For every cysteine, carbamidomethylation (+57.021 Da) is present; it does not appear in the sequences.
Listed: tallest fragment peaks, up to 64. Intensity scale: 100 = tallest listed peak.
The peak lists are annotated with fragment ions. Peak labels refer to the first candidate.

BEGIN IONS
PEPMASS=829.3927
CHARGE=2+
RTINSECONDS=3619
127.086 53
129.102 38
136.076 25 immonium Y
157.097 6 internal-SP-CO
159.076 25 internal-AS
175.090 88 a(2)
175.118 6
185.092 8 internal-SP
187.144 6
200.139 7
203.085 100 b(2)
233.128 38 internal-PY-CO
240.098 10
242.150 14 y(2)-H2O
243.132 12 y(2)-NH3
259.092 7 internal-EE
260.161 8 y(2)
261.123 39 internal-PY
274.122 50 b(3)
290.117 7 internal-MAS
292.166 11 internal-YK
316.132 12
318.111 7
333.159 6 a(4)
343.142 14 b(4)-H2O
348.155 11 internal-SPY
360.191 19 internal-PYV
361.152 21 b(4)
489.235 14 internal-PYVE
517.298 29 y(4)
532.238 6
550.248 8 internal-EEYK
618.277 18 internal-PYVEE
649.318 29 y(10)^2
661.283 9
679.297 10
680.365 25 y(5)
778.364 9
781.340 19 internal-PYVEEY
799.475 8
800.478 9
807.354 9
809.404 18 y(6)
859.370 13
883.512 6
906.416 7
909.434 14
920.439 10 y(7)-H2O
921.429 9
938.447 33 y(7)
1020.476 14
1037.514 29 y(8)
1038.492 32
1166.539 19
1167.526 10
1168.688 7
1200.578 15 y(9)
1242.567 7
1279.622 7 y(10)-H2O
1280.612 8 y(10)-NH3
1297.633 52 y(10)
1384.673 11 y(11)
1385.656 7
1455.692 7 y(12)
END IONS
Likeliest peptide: AMASPYVEEYKEQL (very strong, 99%)
Formula: C74H112N16O25S
Precursor error: +0.2 ppm
Matched intensity: 71%
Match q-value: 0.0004
Protein: Apolipoprotein A-I (LOC127362115, A0A8P4GDQ8)
Neutral mass: 1656.771 Da
Specificity: one end was not made by the enzyme

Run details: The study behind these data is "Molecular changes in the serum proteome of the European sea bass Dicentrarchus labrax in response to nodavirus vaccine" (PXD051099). The sample originates from Dicentrarchus labrax. Sample details: material: blood serum. The digesting enzyme was trypsin. Acquisition instrument: Orbitrap Exploris 480.